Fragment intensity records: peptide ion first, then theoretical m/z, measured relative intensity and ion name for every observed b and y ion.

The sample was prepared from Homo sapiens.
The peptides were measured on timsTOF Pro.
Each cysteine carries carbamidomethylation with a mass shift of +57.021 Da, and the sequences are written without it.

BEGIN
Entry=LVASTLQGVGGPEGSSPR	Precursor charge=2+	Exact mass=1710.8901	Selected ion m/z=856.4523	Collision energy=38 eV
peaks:
472.277 -> 0.41 b5
585.361 -> 0.46 b6
729.353 -> 0.55 y7
770.441 -> 0.34 b8
786.374 -> 0.72 y8
843.396 -> 0.71 y9
869.509 -> 0.49 b9
926.531 -> 0.43 b10
942.464 -> 0.47 y10
999.485 -> 1.00 y11
1127.544 -> 0.46 y12
1353.701 -> 0.33 b15
1428.708 -> 0.53 y15
1499.745 -> 0.35 y16
END

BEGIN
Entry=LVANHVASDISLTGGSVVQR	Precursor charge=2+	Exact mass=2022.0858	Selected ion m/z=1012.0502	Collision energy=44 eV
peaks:
398.240 -> 0.88 b4
535.299 -> 0.86 b5
634.367 -> 0.53 b6
645.368 -> 0.10 y6
702.389 -> 0.73 y7
803.437 -> 0.67 y8
907.463 -> 1.00 b9
916.521 -> 0.39 y9
1003.553 -> 0.18 y10
1020.547 -> 0.40 b10
1116.637 -> 0.46 y11
1318.696 -> 0.29 y13
1488.802 -> 0.44 y15
END

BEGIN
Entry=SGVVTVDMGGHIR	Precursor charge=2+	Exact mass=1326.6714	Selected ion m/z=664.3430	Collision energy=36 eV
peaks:
244.129 -> 0.47 b3
288.203 -> 0.42 y2
444.245 -> 1.00 b5
670.345 -> 0.45 y6
785.372 -> 0.47 y7
884.441 -> 0.38 y8
985.488 -> 0.49 y9
1084.557 -> 0.39 y10
END

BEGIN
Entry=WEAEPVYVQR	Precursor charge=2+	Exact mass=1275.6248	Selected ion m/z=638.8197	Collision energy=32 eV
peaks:
316.129 -> 0.46 b2
387.166 -> 0.46 b3
402.246 -> 0.46 y3
516.209 -> 0.42 b4
565.309 -> 0.70 y4
664.378 -> 0.07 y5
761.430 -> 1.00 y6
875.393 -> 0.51 b7
890.473 -> 0.35 y7
961.510 -> 0.80 y8
1090.553 -> 0.42 y9
END

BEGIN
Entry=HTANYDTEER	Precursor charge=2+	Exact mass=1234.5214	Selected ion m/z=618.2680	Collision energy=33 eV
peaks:
304.162 -> 0.83 y2
424.194 -> 0.79 b4
433.204 -> 0.47 y3
534.252 -> 0.83 y4
587.257 -> 0.37 b5
649.279 -> 0.16 y5
812.342 -> 0.70 y6
926.385 -> 0.50 y7
932.374 -> 0.34 b8
997.422 -> 0.90 y8
1098.470 -> 1.00 y9
END

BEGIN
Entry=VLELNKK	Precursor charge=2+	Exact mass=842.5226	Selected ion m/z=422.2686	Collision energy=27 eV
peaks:
275.208 -> 0.45 y2
389.251 -> 0.51 y3
502.335 -> 0.42 y4
631.377 -> 1.00 y5
697.424 -> 0.34 b6
744.461 -> 0.71 y6
END

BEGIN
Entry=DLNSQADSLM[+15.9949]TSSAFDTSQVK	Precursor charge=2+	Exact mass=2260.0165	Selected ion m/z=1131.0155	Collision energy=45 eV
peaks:
461.272 -> 1.00 y4
562.320 -> 0.84 y5
629.289 -> 0.46 b6
677.346 -> 0.65 y6
895.452 -> 0.43 y8
982.484 -> 0.59 y9
1069.516 -> 0.69 y10
1091.467 -> 0.31 b10
1170.564 -> 0.39 y11
1317.599 -> 0.46 y12
END

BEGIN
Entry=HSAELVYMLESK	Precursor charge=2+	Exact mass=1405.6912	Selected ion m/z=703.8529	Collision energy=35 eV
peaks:
225.098 -> 0.71 b2
363.187 -> 1.00 y3
425.178 -> 0.59 b4
538.262 -> 0.16 b5
637.330 -> 0.80 b6
770.375 -> 0.52 y6
800.394 -> 0.43 b7
869.444 -> 0.73 y7
931.434 -> 0.50 b8
1111.570 -> 0.57 y9
1182.608 -> 0.35 y10
1269.640 -> 0.28 y11
END

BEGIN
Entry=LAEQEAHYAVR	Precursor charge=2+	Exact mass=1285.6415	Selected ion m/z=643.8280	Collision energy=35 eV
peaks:
314.171 -> 1.00 b3
642.309 -> 0.39 b6
645.347 -> 0.25 y5
716.384 -> 0.27 y6
845.426 -> 0.41 y7
973.485 -> 0.64 y8
1013.469 -> 0.57 b9
1102.528 -> 0.23 y9
END

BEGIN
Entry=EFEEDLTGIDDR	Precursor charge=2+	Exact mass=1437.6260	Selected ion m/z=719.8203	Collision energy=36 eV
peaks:
277.118 -> 0.36 b2
290.146 -> 0.30 y2
405.173 -> 0.46 y3
406.161 -> 0.39 b3
518.257 -> 0.23 y4
535.203 -> 0.19 b4
575.278 -> 0.78 y5
650.230 -> 0.25 b5
676.326 -> 1.00 y6
763.314 -> 0.04 b6
789.410 -> 0.35 y7
904.437 -> 0.38 y8
1033.480 -> 0.33 y9
1034.468 -> 0.80 b9
1162.522 -> 0.18 y10
END

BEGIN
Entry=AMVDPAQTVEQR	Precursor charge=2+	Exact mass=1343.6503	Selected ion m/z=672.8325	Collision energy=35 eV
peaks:
203.085 -> 0.49 b2
302.153 -> 0.58 b3
303.178 -> 0.34 y2
417.180 -> 0.33 b4
432.220 -> 0.18 y3
514.233 -> 0.28 b5
531.289 -> 0.43 y4
585.270 -> 0.51 b6
632.336 -> 0.95 y5
713.329 -> 0.15 b7
760.395 -> 0.74 y6
831.432 -> 0.77 y7
928.485 -> 1.00 y8
1043.512 -> 0.68 y9
1142.580 -> 0.50 y10
1273.620 -> 0.22 y11
END

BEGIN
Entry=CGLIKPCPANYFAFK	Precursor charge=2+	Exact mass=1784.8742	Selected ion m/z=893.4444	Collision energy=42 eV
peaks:
218.059 -> 0.49 b2
294.181 -> 0.58 y2
331.143 -> 0.84 b3
365.218 -> 0.76 y3
444.228 -> 0.99 b4
512.287 -> 0.70 y4
572.323 -> 0.89 b5
669.375 -> 0.86 b6
829.406 -> 0.90 b7
957.483 -> 0.72 y8
1111.539 -> 0.67 b10
1214.566 -> 1.00 y10
END

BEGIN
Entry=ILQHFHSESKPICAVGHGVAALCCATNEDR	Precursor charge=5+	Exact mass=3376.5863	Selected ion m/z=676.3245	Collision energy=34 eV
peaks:
355.234 -> 0.49 b3
419.188 -> 0.44 y3
432.230 -> 0.49 b7^2
492.293 -> 0.29 b4
496.751 -> 0.63 b8^2
533.231 -> 1.00 y4
604.315 -> 0.57 b10^2
634.279 -> 0.57 y5
639.361 -> 0.52 b5
705.316 -> 0.50 y6
863.452 -> 0.33 b7
865.347 -> 0.43 y7
865.391 -> 0.16 y16^2
874.451 -> 0.30 b15^2
900.909 -> 0.97 y17^2
902.962 -> 0.57 b16^2
992.495 -> 0.39 b8
1025.378 -> 0.43 y8
1079.527 -> 0.43 b9
1085.055 -> 0.06 b20^2
1120.573 -> 0.37 b21^2
1207.622 -> 0.21 b10
1209.499 -> 0.48 y10
END